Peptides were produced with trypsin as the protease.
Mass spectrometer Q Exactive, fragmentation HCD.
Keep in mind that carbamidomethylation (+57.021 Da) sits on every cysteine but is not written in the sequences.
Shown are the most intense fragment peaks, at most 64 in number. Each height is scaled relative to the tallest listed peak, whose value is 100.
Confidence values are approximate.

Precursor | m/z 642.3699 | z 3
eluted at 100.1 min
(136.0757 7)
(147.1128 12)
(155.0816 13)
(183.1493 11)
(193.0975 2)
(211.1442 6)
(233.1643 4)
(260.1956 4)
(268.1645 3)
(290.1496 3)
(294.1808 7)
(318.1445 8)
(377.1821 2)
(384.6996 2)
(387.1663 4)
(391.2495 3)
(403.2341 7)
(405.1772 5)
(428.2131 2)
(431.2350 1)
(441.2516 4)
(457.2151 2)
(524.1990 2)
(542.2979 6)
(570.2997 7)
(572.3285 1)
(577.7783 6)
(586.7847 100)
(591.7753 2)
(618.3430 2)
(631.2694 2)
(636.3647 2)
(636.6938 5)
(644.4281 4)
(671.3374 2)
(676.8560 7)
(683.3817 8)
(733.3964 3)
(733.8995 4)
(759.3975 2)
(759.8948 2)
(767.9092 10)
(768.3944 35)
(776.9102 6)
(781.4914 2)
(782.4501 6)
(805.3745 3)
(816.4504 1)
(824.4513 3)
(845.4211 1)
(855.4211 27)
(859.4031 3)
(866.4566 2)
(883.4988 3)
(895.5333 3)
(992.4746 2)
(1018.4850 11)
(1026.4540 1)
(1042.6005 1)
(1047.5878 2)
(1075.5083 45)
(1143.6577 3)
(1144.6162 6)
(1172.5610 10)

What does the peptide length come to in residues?
It has 17 residues.

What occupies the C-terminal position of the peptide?
Lysine, written K.

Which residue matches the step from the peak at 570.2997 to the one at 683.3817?
Difference 113.0820, in line with leucine or isoleucine (L/I) (residue mass 113.0841).

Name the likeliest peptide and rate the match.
{"NRGEILVTFNHALSILK": "99%"}

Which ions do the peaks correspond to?
y1 (147.1128), y2 (260.1956), y7++ (391.2495), b4 (457.2151), b5 (570.2997), y10++ (572.3285), p-H2O+++ (636.3647), p-NH3+++ (636.6938), y6 (644.4281), b12++ (676.8560), b6 (683.3817), b13++ (733.3964), b13++ isotope (733.8995), b14-H2O++ (767.9092), b14-NH3++ (768.3944), b14++ (776.9102), y7 (781.4914), b7 (782.4501), b15-H2O++ (824.4513), b8 (883.4988), y8 (895.5333), y9 (1042.6005), y10 (1143.6577), b10 (1144.6162)